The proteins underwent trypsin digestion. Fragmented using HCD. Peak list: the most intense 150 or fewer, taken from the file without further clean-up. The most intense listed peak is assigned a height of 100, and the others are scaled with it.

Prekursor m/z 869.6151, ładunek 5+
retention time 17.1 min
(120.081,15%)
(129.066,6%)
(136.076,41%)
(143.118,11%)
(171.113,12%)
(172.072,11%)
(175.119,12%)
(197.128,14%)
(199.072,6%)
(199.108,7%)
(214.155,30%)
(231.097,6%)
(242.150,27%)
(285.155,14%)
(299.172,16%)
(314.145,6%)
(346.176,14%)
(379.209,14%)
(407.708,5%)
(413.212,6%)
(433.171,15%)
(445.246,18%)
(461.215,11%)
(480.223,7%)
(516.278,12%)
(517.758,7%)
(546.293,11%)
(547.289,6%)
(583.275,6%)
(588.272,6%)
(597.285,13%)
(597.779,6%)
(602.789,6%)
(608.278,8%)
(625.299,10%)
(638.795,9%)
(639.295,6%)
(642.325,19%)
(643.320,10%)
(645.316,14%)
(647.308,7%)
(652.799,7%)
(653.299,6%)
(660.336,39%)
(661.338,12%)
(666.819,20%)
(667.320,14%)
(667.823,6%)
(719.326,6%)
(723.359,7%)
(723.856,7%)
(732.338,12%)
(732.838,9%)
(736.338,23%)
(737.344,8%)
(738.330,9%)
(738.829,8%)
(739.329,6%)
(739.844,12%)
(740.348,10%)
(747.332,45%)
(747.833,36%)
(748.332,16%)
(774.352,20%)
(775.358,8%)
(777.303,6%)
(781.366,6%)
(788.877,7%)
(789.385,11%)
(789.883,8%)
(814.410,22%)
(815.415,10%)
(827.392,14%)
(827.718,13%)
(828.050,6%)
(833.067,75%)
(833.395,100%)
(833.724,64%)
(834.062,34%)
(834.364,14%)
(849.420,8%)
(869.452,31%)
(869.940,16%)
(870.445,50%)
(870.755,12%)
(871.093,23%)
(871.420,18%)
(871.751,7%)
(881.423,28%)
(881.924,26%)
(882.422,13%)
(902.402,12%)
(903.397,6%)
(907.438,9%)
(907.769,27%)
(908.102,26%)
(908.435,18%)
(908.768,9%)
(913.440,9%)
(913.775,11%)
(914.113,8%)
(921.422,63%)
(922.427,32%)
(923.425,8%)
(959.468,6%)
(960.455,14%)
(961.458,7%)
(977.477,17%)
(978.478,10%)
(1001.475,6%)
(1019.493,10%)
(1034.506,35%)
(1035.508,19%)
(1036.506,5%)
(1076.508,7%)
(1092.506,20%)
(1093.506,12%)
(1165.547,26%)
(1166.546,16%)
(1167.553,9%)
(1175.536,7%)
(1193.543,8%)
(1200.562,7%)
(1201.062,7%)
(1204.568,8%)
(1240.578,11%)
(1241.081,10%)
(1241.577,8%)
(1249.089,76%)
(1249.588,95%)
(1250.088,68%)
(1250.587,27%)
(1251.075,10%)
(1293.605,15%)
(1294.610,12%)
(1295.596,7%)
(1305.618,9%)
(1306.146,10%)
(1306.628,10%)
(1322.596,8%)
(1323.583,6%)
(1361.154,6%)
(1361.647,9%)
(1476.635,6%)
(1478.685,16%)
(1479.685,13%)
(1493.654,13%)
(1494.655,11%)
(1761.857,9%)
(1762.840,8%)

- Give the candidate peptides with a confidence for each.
  TPFVTNPGYDTENGIQLPGTSHQQPSVGQQMIFEEHGFR
Reliability: 0.90
Other possibilities: PTFVTNPGYDTENGIQLPGTSHQQPSVGQQMIFEEHGFR, probability 0.05
Two adjacent residues could be the other way round.

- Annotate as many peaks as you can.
  175.119	y1
379.209	y3
645.316	y5
774.352	y6
921.422	y7
461.215	y7(2+)
1034.506	y8
517.758	y8(2+)
1165.547	y9
583.275	y9(2+)
1293.605	y10
647.308	y10(2+)
1478.685	y12
739.844	y12(2+)
789.385	y13(2+)
1761.857	y15
881.423	y15(2+)
1200.562	y21(2+)
1249.089	y22(2+)
833.067	y22(3+)
1305.618	y23(2+)
913.440	y24(3+)
199.108	b2
346.176	b3
445.246	b4
546.293	b5
660.336	b6
814.410	b8
977.477	b9
1092.506	b10
1193.543	b11
1322.596	b12
1493.654	b14
638.795	y10-NH3(2+)
1240.578	y22-NH3(2+)
1361.154	y24-NH3(2+)
642.325	b6-H2O
959.468	b9-H2O
960.455	b9-NH3
1175.536	b11-H2O
1476.635	b14-NH3
171.113	a2
172.072	int. NG
214.155	int. IQ-CO
231.097	int. TE
242.150	int. IQ
285.155	int. NGI
299.172	int. GIQ
314.145	int. GQQ
413.212	int. NGIQ
433.171	int. PGYD
480.223	int. PGTSH
608.278	int. PGTSHQ
120.081	imm. F
136.076	imm. Y
639.295	y10-NH3(2+)+i
661.338	b6+i
740.348	y12(2+)+i
775.358	y6+i
789.883	y13(2+)+i
815.415	b8+i
833.395	y22(3+)+i
833.724	y22(3+)+2i
834.062	y22(3+)+3i
881.924	y15(2+)+i
882.422	y15(2+)+2i
913.775	y24(3+)+i
914.113	y24(3+)+2i
922.427	y7+i
923.425	y7+2i
961.458	b9-NH3+i
978.478	b9+i
1035.508	y8+i
1036.506	y8+2i
1093.506	b10+i
1166.546	y9+i
1167.553	y9+2i
1201.062	y21(2+)+i
1241.081	y22-NH3(2+)+i
1241.577	y22-NH3(2+)+2i
1249.588	y22(2+)+i
1250.088	y22(2+)+2i
1250.587	y22(2+)+3i
1294.610	y10+i
1361.647	y24-NH3(2+)+i
1479.685	y12+i
1494.655	b14+i

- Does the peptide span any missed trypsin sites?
  There are none.

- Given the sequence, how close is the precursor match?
  By calculation the m/z is 869.6141, which means an error of +1.1 ppm.